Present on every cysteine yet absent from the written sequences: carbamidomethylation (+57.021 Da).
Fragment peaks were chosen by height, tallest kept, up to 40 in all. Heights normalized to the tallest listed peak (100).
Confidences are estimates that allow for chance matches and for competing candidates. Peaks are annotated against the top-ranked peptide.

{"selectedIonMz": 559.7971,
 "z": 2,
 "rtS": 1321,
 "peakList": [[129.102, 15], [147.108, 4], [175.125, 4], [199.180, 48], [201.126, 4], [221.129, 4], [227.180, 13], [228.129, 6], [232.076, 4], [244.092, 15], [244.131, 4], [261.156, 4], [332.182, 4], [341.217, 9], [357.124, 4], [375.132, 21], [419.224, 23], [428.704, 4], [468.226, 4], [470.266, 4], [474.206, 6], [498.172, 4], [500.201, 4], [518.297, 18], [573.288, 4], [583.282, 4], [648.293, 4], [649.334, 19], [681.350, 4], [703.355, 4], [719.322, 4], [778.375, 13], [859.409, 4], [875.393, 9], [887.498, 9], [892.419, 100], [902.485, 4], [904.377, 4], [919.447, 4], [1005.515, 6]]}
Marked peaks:
- y1-H2O, 129.10
- a2, 199.18
- b2, 227.18
- int(NE), 244.09
- y2-NH3, 244.13
- y2, 261.16
- b3, 341.22
- int(NEM-H2O), 357.12
- int(NEM), 375.13
- y4, 419.22
- b4, 470.27
- int(NEMV), 474.21
- y5, 518.30
- b5-H2O, 583.28
- y6, 649.33
- y7, 778.38
- y8-NH3, 875.39
- y8, 892.42
- y9, 1005.52
What it could be:
  LINEMVSANK (firm)
Modifications: none; Chemical formula: C47H83N13O16S; Share of listed intensity explained: 78%; Bonds covered: 7 of 9; Taxon: Cicer arietinum; Precursor neutral mass: 1117.580 Da

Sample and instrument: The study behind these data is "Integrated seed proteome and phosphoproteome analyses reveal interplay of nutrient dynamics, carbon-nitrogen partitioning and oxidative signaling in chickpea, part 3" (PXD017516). The sample was taken from Cicer arietinum. Proteolytic enzyme: trypsin. MS instrument: TripleTOF 6600.